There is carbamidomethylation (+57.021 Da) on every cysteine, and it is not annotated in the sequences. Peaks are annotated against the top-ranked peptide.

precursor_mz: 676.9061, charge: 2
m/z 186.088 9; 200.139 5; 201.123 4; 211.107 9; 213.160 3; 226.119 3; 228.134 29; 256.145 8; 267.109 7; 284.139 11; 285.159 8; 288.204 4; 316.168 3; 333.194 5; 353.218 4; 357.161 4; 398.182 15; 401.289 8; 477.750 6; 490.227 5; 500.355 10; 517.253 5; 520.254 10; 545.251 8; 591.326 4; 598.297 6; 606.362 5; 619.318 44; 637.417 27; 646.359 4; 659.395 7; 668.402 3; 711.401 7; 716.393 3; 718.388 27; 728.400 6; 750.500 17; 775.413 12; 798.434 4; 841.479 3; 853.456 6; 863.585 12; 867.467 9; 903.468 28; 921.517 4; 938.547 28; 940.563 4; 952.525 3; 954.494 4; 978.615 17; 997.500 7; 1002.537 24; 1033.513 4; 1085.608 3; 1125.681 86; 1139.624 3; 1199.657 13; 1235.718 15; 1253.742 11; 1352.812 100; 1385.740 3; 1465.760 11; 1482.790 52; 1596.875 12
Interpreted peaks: 288.204 is y2 +LR; 401.289 is y3 +L; 500.355 is y4 +V; 637.417 is y5 +H; 750.500 is y6 +L; 863.585 is y7 +L; 978.615 is y8 +D; 1125.681 is y9 +F; 1253.742 is y10 +Q; 228.134 is b2 +VQ; 490.227 is b4 +FD; 716.393 is b6 +LL; 853.456 is b7 +H; 952.525 is b8 +V; 1235.718 is y10-18; 211.107 is b2-17; 200.139 is a2; 668.402 is precursor-17(2+); 1352.812 is precursor
Best candidate: VQFDLLHVLLR (almost certain, 99%)
Chemical formula: C64H105N17O15; Matched intensity: 45%; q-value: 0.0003; Measured neutral mass: 1351.798 Da; Order not fixed by the main ion series: L10-R11

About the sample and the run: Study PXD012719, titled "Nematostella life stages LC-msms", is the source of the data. In terms of species, the sample is from Nematostella vectensis. Peptides were generated by digestion with trypsin. Recorded on Q Exactive. Processing: isotope clusters collapsed and converted to charge 1; other peaks left as measured.